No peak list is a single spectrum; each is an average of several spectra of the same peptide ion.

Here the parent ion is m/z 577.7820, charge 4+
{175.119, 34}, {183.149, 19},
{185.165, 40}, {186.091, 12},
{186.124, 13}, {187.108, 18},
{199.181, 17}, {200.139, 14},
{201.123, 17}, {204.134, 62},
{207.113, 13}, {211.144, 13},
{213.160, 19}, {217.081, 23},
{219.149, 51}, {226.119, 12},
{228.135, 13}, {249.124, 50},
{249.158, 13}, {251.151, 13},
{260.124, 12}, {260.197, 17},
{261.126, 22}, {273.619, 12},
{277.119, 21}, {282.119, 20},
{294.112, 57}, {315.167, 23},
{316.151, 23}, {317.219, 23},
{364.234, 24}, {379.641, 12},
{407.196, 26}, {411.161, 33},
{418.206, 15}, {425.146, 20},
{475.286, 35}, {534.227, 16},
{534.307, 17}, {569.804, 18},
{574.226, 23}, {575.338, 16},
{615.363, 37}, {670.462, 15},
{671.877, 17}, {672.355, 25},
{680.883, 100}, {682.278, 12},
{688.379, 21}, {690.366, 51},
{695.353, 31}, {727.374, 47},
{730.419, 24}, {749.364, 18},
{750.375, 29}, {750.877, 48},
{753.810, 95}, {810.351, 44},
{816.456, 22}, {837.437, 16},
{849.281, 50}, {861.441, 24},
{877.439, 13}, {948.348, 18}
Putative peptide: GSHEYC(+57.02)DVMGRVDIITGTLGK
Conf.: 0.99
Mods: carbamidomethylation on C6
Chemical formula: C97H158N28O33S2
Explained intensity: 39%
Cleavages seen: 11 of 20
Protein match: 2-amino-3-ketobutyrate coenzyme A ligase (kbl, P0AB77)
Taxon: Escherichia coli
Residues whose order the peaks leave open: G1-H3, C6-D7, G10-D13, I15-T16, G17-T18, G20-K21
Ions assigned:
y2-H2O 186.124
y2-NH3 187.108
y4-NH3 2+ 201.123
y2 204.134
internal TGT 260.124
b3 282.119
y3 317.219
b4 411.161
b7 2+ 425.146
y5 475.286
b5 574.226
y12 2+ 615.363
y13-H2O 2+ 671.877
y13 2+ 680.883
y14 2+ 730.419
b13 2+ 753.810
b14 2+ 810.351
b7 849.281
b8 948.348

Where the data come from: The sample derives from Escherichia coli. Peptides were fragmented with HCD.